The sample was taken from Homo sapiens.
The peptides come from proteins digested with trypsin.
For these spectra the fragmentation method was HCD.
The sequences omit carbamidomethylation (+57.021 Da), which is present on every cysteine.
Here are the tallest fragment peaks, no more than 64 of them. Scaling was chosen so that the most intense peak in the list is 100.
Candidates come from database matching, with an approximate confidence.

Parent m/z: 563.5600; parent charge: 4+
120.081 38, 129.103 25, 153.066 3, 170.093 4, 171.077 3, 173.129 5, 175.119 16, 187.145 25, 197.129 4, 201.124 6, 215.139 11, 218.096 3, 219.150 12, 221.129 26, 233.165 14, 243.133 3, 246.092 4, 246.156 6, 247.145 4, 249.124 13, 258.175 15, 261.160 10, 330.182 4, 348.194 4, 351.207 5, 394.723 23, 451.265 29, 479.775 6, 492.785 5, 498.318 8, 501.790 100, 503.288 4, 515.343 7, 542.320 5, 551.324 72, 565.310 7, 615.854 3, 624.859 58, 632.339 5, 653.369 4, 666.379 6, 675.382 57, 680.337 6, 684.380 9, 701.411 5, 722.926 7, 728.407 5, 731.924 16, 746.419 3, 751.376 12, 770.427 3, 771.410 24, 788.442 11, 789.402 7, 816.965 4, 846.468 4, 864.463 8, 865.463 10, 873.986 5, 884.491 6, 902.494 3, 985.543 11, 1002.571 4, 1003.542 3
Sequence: IKNMNSTLTFVTLSGELRAR
Conf.: confident, 99%
Molecular formula: C97H167N29O30S
Theoretical neutral mass: 2250.2154 Da
Precursor mass error: -2.0 ppm
Explained intensity: 83%
Backbone bonds with an ion: 11 of 19
Protein match: Phenazine biosynthesis-like domain-containing protein (PBLD, P30039)
Organism: Homo sapiens
Stretches of unproven order: I1-T7, G15-E16, L17-R18
Matched peaks: 175.119: y1; 246.156: y2; 515.343: y4; 258.175: y4++; 701.411: y6; 351.207: y6++; 788.442: y7; 394.723: y7++; 451.265: y8++; 1002.571: y9; 501.790: y9++; 551.324: y10++; 624.859: y11++; 675.382: y12++; 731.924: y13++; 789.402: b7; 498.318: y4-NH3; 684.380: y6-NH3; 770.427: y7-H2O; 771.410: y7-NH3; 884.491: y8-NH3; 985.543: y9-NH3; 492.785: y9-H2O++; 542.320: y10-H2O++; 615.854: y11-H2O++; 666.379: y12-H2O++; 722.926: y13-H2O++; 816.965: y15-H2O++; 873.986: y16-H2O++; 173.129: internal VT-CO; 187.145: internal TL-CO; 197.129: internal TL-H2O; 201.124: internal VT; 215.139: internal TL; 218.096: internal NM-CO; 219.150: internal FV-CO; 221.129: internal TF-CO; 243.133: internal EL; 246.092: internal NM; 247.145: internal FV; 249.124: internal TF; 330.182: internal TFV-H2O; 348.194: internal TFV; 120.081: immonium F
Probably mixed in: IFIADAFTAR, 2+, precursor 562.81. Ions: 261.160: b2; 565.310: y5; 680.337: y6; 751.376: y7; 864.463: y8